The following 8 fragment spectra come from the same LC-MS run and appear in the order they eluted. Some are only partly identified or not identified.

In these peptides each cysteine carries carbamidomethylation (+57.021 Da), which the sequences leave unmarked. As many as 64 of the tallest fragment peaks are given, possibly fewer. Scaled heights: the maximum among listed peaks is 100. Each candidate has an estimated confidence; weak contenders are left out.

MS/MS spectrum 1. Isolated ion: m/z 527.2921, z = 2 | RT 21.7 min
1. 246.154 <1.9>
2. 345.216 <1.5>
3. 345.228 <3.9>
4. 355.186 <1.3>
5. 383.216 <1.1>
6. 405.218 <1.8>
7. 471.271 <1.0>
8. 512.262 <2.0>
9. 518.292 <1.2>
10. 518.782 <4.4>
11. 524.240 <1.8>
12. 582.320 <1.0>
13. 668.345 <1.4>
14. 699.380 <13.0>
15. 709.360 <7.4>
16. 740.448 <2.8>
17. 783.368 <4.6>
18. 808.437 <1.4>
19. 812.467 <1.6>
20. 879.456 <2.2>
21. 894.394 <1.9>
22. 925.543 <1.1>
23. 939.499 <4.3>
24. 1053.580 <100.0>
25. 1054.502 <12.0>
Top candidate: PTRPAADVAR (leaning)
Measured neutral mass: 1052.570 Da
Peaks accounted for:
y2	246.154
y3	345.228
y7	699.380
b7	709.360
b7(2+)	355.186
b8	808.437
b9	879.456
y9-17	939.499
p-18(2+)	518.292
p-17(2+)	518.782
p	1053.580

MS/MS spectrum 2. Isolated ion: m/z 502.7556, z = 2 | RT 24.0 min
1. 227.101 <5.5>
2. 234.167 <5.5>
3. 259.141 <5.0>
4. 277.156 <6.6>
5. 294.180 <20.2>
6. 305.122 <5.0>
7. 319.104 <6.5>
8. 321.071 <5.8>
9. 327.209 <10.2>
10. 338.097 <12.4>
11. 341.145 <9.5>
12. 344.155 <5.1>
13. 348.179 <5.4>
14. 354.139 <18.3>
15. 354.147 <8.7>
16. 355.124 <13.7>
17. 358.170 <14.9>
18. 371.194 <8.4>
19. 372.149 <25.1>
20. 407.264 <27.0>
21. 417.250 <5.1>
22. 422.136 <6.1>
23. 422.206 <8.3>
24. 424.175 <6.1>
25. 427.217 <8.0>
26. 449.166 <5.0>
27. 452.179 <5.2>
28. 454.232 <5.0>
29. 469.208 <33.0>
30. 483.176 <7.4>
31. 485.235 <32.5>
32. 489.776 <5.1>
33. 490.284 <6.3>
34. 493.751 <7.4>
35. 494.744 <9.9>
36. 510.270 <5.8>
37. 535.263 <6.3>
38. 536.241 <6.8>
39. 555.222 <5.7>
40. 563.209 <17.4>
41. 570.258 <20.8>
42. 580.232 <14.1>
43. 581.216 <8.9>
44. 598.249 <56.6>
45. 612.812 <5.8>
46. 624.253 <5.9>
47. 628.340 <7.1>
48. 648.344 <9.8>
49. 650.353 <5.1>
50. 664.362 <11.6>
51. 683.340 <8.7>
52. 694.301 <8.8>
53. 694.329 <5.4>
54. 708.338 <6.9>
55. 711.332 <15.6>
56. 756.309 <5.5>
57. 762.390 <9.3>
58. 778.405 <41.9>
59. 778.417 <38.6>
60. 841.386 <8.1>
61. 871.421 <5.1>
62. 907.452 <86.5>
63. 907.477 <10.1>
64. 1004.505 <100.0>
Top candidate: PENQELFK (confident)
Elemental formula: C45H69N11O15
Calculated mass: 1003.4975 Da
Share of listed intensity explained: 62%
Protein: UDP-galactopyranose mutase (CCNA_00465, A0A0H3C4Q9)
Protein's organism: Caulobacter vibrioides
Measured neutral mass: 1003.497 Da
Peaks accounted for:
y2	294.180
y3	407.264
y5	664.362
y6	778.405
y7	907.452
y7(2+)	454.232
b2	227.101
b3	341.145
b4	469.208
b5	598.249
b6	711.332
y2-17	277.156
b4-17	452.179
b5-18	580.232
b5-17	581.216
b6-17	694.301
b7-17	841.386
a6	683.340
p-18(2+)	493.751
p	1004.505
int ENQ-18	354.139
int QEL	371.194
int ENQ	372.149
int NQEL	485.235

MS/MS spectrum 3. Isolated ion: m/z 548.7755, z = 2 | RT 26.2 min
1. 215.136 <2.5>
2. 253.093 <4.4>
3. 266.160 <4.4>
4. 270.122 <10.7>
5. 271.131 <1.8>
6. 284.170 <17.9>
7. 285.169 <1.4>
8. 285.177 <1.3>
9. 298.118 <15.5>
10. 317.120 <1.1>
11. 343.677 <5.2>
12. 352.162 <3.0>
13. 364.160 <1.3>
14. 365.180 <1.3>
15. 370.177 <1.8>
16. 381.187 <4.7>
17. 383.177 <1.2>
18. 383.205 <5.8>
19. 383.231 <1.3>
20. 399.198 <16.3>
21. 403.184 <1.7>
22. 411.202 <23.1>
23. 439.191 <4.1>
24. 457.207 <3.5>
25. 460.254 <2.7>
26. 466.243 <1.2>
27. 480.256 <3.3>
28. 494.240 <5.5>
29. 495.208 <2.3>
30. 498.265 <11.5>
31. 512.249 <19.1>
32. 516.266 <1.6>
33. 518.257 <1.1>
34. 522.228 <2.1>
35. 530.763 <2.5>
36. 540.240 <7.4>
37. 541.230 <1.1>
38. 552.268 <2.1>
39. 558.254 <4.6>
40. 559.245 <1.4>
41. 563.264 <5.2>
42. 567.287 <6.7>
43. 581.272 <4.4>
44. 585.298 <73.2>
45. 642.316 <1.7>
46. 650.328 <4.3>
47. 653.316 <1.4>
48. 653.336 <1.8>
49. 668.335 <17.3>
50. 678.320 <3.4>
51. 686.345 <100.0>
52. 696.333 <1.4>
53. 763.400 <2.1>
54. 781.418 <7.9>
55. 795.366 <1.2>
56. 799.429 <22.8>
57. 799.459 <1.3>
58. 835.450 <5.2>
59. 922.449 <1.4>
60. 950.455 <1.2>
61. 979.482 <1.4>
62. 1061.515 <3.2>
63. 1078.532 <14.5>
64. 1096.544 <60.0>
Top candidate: [Glu->pyro-Glu]-EWLTSVDHK (leaning)
Measured neutral mass: 1095.536 Da
Peaks accounted for:
y2	284.170
y3	399.198
y4	498.265
y5	585.298
y6	686.345
y6(2+)	343.677
y7	799.429
b2	298.118
b3	411.202
b4	512.249
y2-18	266.160
y3-18	381.187
y4-18	480.256
y5-18	567.287
y6-18	668.335
y7-18	781.418
b4-18	494.240
b5-18	581.272
b7-18	795.366
a2	270.122
a3	383.205
p	1096.544
int DH	253.093
int VDH	352.162
int TSVD	403.184
int SVDH	439.191

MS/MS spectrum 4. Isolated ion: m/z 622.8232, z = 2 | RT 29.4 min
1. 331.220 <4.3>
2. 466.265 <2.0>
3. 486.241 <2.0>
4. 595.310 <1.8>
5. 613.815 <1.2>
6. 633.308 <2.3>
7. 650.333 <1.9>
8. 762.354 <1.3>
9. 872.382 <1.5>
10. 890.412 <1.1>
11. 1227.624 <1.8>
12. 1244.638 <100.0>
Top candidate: [Glu->pyro-Glu]-ELLQEFGDRR (tentative)
Measured neutral mass: 1243.632 Da
Peaks accounted for:
y2	331.220
y5	650.333
b4	466.265
b5	595.310
y4-17	486.241
y5-17	633.308
y6-17	762.354
y7-17	890.412
p-18(2+)	613.815
p	1244.638

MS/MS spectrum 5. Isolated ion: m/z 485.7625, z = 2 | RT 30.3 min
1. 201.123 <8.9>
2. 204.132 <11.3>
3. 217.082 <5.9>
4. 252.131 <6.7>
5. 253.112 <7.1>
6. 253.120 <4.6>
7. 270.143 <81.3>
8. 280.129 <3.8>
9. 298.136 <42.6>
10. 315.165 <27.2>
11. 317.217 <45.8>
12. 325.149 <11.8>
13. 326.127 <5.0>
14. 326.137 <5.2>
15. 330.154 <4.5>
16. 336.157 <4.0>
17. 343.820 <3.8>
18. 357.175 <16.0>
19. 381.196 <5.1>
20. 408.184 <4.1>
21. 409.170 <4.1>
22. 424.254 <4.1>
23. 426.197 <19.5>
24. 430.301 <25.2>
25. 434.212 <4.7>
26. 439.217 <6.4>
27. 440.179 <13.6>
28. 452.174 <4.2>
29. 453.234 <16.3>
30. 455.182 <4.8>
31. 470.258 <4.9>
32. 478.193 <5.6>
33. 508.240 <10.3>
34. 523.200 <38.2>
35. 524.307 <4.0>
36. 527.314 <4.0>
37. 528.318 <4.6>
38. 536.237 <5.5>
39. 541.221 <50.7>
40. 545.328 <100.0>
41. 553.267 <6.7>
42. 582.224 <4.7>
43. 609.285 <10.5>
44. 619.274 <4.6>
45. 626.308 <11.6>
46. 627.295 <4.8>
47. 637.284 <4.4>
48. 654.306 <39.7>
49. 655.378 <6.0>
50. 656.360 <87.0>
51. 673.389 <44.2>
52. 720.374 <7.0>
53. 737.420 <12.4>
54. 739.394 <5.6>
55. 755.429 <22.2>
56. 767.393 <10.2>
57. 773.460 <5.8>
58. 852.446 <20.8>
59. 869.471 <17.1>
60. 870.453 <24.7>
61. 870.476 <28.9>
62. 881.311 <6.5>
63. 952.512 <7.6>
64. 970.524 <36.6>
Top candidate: TD[Dehydrated]VQDIIGK (tentative); alternatively T[Dehydrated]DVQDIIGK (doubtful)
Protein: TonB-dependent outer membrane receptor ChvT (chvT, A0A0H3CCA6)
Protein's organism: Caulobacter vibrioides
Measured neutral mass: 969.510 Da
Peaks accounted for (top candidate):
y2	204.132
y3	317.217
y4	430.301
y5	545.328
y6	673.389
y8	869.471
b3	298.136
b4	426.197
b5	541.221
b6	654.306
b7	767.393
y5-18	527.314
y6-18	655.378
y6-17	656.360
y7-17	755.429
y8-17	852.446
b3-18	280.129
b4-18	408.184
b4-17	409.170
b6-17	637.284
a3	270.143
a6	626.308
a7	739.394
int D[Dehydrated]VQ	325.149
int QDI	357.175
int D[Dehydrated]VQD	440.179
int QDII	470.258

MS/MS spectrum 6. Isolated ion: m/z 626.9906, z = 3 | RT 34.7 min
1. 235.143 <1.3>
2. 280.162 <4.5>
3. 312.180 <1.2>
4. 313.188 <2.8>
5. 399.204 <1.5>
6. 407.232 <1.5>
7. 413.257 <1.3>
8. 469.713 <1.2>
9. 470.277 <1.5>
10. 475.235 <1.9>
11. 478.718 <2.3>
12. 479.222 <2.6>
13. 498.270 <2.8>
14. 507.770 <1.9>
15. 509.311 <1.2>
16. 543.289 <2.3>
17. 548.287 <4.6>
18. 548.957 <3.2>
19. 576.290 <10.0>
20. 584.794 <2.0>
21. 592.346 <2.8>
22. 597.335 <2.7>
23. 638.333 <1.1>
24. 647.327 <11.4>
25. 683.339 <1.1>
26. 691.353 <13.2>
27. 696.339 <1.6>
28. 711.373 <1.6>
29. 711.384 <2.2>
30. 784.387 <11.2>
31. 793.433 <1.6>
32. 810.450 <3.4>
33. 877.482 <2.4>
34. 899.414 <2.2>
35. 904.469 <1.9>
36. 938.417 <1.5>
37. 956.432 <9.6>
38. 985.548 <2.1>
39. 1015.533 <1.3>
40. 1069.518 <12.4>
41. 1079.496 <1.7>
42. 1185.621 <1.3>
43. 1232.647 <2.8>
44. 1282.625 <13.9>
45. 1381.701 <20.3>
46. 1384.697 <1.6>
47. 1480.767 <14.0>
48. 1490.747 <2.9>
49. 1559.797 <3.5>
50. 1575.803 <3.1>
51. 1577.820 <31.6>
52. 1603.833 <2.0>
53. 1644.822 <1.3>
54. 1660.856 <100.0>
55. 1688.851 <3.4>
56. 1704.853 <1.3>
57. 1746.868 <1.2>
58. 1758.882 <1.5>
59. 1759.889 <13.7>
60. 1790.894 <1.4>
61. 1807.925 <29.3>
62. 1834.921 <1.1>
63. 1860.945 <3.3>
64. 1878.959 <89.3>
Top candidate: AFT[Dehydrated]PVVNVIGDHATYHR (fairly confident)
Elemental formula: C86H127N25O23
Calculated mass: 1877.9537 Da
Share of listed intensity explained: 85%
Protein: Acetolactate synthase (CCNA_00397, A0A0H3C5S6)
Protein's organism: Caulobacter vibrioides
Measured neutral mass: 1877.950 Da
Peaks accounted for:
y2	312.180
y3	475.235
y4	576.290
y5	647.327
y6	784.387
y7	899.414
y8	956.432
y8(2+)	478.718
y9	1069.518
y10(2+)	584.794
y11	1282.625
y12	1381.701
y12(2+)	691.353
y13	1480.767
y14	1577.820
y15	1660.856
y16	1807.925
y16(2+)	904.469
b4	399.204
b5	498.270
b6	597.335
b7	711.384
b8	810.450
b12	1232.647
b16	1704.853
y8-18	938.417
y8-18(2+)	469.713
y14-18	1559.797
y16-17	1790.894
b8-17	793.433
a5	470.277
p	1878.959
int VVN	313.188
int PVVNV	509.311
y8(2+) 13C	479.222

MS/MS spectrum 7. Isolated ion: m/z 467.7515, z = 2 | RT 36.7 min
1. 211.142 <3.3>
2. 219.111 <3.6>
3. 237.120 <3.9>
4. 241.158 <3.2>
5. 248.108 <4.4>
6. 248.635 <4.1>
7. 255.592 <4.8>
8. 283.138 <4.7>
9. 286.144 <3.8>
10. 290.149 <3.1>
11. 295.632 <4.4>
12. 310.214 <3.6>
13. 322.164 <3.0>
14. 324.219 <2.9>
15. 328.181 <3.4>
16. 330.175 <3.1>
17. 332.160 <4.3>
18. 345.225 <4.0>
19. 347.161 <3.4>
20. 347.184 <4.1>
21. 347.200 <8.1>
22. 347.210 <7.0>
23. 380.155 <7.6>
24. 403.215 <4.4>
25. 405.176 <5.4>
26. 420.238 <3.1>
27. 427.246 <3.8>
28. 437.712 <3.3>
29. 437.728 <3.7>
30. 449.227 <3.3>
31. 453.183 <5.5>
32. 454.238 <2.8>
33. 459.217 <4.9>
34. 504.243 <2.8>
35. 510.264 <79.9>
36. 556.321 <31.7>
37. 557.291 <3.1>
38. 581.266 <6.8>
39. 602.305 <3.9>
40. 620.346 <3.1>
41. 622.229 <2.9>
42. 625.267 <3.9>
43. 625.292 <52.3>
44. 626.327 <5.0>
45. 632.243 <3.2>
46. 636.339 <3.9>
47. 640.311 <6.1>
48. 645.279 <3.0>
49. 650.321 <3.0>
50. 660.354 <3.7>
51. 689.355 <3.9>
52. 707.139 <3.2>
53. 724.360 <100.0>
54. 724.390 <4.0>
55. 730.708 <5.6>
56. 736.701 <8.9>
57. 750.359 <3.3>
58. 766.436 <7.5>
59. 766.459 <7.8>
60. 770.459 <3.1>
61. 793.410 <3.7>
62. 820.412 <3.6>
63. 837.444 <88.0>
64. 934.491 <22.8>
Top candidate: PLVDYTAR (confident)
Elemental formula: C42H67N11O13
Calculated mass: 933.4920 Da
Share of listed intensity explained: 59%
Protein: Heat-inducible transcription repressor HrcA (hrcA, B8GXP3)
Protein's organism: Caulobacter vibrioides
Measured neutral mass: 933.488 Da
Specificity: one end was not made by the enzyme
Peaks accounted for:
y3	347.200
y4	510.264
y5	625.292
y6	724.360
y7	837.444
b2	211.142
b3	310.214
b6	689.355
y3-17	330.175
y7-17	820.412
p	934.491

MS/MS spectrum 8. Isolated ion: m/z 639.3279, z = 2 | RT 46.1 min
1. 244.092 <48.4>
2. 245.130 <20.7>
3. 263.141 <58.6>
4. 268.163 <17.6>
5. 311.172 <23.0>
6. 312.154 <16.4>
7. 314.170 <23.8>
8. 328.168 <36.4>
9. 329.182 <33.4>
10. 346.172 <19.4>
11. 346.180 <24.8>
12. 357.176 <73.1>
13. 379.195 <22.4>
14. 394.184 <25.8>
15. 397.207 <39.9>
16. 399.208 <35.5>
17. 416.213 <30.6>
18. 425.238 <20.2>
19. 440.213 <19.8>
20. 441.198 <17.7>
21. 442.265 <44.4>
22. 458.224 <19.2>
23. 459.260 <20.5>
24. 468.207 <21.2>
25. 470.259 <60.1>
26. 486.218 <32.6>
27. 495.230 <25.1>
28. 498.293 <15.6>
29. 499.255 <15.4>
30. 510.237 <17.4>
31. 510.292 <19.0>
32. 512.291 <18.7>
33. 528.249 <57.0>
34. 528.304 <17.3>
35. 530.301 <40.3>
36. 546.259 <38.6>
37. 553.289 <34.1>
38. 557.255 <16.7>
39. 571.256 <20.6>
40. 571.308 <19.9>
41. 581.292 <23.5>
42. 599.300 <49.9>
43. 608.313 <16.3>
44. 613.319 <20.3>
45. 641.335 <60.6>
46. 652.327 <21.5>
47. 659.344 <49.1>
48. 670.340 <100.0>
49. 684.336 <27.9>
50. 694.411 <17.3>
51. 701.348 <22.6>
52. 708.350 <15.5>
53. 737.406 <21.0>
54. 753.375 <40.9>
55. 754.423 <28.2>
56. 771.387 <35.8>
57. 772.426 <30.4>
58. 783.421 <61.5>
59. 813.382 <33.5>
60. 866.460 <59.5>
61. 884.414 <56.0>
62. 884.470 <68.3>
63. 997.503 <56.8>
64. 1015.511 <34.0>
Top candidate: GDALLEALTMLM (confident)
Elemental formula: C55H96N12O18S2
Calculated mass: 1276.6407 Da
Share of listed intensity explained: 48%
Protein: N-succinylglutamate 5-semialdehyde dehydrogenase 1 (astD1, Q9AAL5)
Protein's organism: Caulobacter vibrioides
Measured neutral mass: 1276.641 Da
Specificity: one end was not made by the enzyme
Peaks accounted for:
y2	263.141
y3	394.184
y4	495.230
y5	608.313
b3	244.092
b4	357.176
b5	470.259
b6	599.300
b7	670.340
b8	783.421
b9	884.470
b10	1015.511
y2-18	245.130
b6-18	581.292
b7-18	652.327
b9-18	866.460
b10-18	997.503
a4	329.182
a5	442.265
a6	571.308
int LEA	314.170
int LTM-18	328.168
int LTM	346.180
int LTML	459.260

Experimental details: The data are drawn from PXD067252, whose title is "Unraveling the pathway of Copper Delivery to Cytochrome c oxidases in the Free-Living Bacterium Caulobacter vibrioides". The biological source of the sample is Caulobacter vibrioides NA1000. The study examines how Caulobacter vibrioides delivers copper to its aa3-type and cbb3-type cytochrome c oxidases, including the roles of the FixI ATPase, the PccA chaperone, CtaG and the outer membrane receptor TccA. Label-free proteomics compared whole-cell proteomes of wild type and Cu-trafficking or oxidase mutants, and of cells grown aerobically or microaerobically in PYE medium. Sample conditions: strain: NA1000; material: whole cells. Peptides were generated by digestion with trypsin. Tandem mass spectra were obtained on timsTOF Pro.